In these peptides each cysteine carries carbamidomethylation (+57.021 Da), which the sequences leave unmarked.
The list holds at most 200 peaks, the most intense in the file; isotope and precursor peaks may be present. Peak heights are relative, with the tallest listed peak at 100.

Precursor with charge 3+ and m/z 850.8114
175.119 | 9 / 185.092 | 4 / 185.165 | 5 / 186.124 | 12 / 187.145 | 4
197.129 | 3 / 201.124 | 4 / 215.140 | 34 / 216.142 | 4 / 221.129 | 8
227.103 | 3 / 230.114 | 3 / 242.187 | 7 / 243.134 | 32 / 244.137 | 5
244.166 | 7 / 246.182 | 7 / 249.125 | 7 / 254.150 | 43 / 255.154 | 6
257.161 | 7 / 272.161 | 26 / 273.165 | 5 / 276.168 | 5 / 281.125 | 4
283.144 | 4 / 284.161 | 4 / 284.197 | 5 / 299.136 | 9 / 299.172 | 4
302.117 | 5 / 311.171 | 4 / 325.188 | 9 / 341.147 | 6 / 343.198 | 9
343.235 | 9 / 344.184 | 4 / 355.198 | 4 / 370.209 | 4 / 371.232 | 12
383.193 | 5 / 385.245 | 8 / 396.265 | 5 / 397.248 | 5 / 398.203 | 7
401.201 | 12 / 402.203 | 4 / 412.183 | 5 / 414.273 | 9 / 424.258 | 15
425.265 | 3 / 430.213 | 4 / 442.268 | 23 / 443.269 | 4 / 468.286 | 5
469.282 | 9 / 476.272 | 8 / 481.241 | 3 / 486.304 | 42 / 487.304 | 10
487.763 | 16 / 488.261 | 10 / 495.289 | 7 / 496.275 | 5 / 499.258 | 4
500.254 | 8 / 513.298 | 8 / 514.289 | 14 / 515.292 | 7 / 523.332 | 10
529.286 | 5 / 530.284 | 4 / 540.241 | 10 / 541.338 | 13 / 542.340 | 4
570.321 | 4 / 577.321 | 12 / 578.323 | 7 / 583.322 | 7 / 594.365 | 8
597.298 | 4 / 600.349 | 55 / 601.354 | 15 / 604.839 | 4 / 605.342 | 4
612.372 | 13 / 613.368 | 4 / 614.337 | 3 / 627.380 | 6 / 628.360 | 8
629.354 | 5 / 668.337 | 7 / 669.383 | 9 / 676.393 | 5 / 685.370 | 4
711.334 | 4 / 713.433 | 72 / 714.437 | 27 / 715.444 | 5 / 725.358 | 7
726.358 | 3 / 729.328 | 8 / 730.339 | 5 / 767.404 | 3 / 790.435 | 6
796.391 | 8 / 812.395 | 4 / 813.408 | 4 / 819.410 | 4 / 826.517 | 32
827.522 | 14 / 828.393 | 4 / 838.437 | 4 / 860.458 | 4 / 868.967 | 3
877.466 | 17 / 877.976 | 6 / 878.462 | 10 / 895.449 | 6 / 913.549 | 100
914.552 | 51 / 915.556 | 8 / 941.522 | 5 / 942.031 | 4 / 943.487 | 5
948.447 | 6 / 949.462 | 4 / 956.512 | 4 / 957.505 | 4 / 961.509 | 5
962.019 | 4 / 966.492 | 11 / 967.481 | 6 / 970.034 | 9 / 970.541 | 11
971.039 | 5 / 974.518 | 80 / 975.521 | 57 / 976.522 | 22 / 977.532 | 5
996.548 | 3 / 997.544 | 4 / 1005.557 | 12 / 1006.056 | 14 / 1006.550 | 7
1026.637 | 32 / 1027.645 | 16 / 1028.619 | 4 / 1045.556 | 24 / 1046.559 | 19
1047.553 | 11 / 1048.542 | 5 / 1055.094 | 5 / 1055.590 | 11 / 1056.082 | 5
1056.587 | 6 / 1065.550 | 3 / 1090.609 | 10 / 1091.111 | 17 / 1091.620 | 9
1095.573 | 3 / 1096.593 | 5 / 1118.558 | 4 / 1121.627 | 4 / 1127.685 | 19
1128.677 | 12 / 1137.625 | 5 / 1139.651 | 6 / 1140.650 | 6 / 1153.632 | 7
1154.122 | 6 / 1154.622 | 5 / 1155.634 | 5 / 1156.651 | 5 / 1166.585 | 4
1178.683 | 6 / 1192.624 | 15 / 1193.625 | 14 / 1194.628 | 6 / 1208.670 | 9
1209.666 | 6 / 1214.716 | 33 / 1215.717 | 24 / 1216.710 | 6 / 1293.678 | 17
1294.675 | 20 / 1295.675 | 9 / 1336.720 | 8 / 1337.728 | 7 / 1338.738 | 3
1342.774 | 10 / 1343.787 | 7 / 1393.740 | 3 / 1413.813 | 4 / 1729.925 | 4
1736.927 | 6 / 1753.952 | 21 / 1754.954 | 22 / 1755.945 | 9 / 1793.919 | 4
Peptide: GTLVAVAGKPENAQSTLSILNPITR
Posterior probability: 0.99
Could also be: none close
Modified residues: none
Chemical formula: C111H192N32O36
Cleavages seen: 19 of 24
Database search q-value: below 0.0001
Source protein: Altered inheritance of mitochondria protein 24, mitochondrial (FUG_LOCUS356327, A0A2H3G1E1)
Species: Gibberella zeae
Precursor neutral mass: 2549.412 Da
Order not fixed by the main ion series: G1-L3, P10-N12, P22-I23
Explained peaks: y(8) 913.549 | y(6) 713.433 | y(5) 600.349 | y(8) 13C 914.552 | b(3)-18 254.150 | y(4) 486.304 | internal-TL 215.140 | y(11) 1214.716 | y(7) 826.517 | y(9) 1026.637 | y(6) 13C 714.437 | b(3) 272.161 | y(11) 13C 1215.717 | b(5) 442.268 | y(16) 13C 1754.954 | y(16) 1753.952 | y(10) 1127.685 | y(16)^2 877.466 | y(21)^2 13C 1091.111 | y(9) 13C 1027.645 | b(5)-18 424.258 | y(5) 13C 601.354 | y(19)^2 13C 1006.056 | y(7) 13C 827.522 | b(7) 612.372 | b(6) 541.338 | y(3)-18^2 186.124 | b(4) 371.232 | y(19)^2 1005.557 | y(20)^2 13C 1055.590 | y(18)^2 13C 970.541 | b(6)-18 523.332 | y(4) 13C 487.304 | internal-PENAQ 540.241 | y(21)^2 1090.609 | y(12) 1342.774 | internal-LNP 325.188 | y(4)-17 469.282 | a(5) 414.273 | a(4) 343.235 | y(18)^2 970.034 | y(1) 175.119 | y(21)^2 13C2 1091.620 | b(13) 1208.670 | y(16) 13C2 1755.945 | y(8) 13C2 915.556 | b(7)-18 594.365 | internal-TLVA 385.245 | b(14) 1336.720 | y(5)-17 583.322 | y(19)^2 13C2 1006.550 | a(3) 244.166 | internal-AGK 257.161 | b(14) 13C 1337.728 | y(12) 13C 1343.787 | y(16)-17 1736.927 | b(13) 13C 1209.666 | y(20)^2 13C3 1056.587 | b(3)-18 13C 255.154 | y(11) 13C2 1216.710 | internal-PEN 341.147 | y(2) 276.168 | internal-PENA 412.183 | internal-LVA 284.197 | b(3) 13C 273.165 | y(20)^2 1055.094 | y(20)^2 13C2 1056.082 | y(6) 13C2 715.444 | b(12) 1137.625 | y(17)^2 941.522 | y(18)^2 13C2 971.039 | y(17)^2 13C 942.031 | internal-LS 201.124 | y(13) 1413.813 | b(5) 13C 443.269 | internal-AVAG 299.172 | b(13)^2 13C 605.342 | internal-TL-28 187.145 | internal-TL 13C 216.142 | b(13)^2 604.839 | internal-KPE 355.198 | b(6) 13C 542.340 | b(14) 13C2 1338.738 | internal-TL-18 197.129 | internal-PE 227.103 | y(16)-17^2 868.967 | y(19)-18^2 996.548

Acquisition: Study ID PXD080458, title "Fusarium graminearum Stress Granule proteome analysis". Organism: Fusarium graminearum. Conditions of this sample: extract: stress granule-enriched fraction. Proteins were proteolysed with trypsin. Acquisition was done on Q Exactive.